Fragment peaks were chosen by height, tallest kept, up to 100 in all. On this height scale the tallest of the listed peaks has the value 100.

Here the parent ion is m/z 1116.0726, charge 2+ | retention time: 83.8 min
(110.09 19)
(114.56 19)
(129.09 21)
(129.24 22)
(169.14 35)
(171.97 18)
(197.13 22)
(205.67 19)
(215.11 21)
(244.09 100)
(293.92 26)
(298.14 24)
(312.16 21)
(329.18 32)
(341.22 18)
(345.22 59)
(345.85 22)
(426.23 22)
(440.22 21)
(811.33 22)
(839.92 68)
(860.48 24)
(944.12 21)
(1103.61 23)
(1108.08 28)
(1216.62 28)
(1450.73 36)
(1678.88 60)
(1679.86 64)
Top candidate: GDALPVPMSFLNETVSVEPTK 90%
Chemical formula: C99H159N23O33S
Calculated monoisotopic mass: 2230.1191 Da
Mass error: +5.2 ppm
Matched intensity: 34%
Bond coverage: 6 of 20
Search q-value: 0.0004
Source protein: Mitochondrial translation optimization protein 1 (MTO1, P53070)
Location: 259-279
Protein's organism: Saccharomyces cerevisiae
Observed mass: 2230.131 Da
Stretches of unproven order: G1-A3, L4-V6, P7-M8, S9-F10, L11-E13, T14-E18, P19-K21
Assigned peaks:
- b3, 244.09
- y3, 345.22
- y15^2, 839.92
- y8, 860.48
- y11, 1216.62
- y13, 1450.73

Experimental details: Sample: Saccharomyces cerevisiae. Conditions of this sample: material: mitochondria; genotype: fmp40 deletion; method: Orbitrap Exploris 480, DDA positive mode. Proteolytic enzyme: trypsin. MS2 fragmentation method: HCD.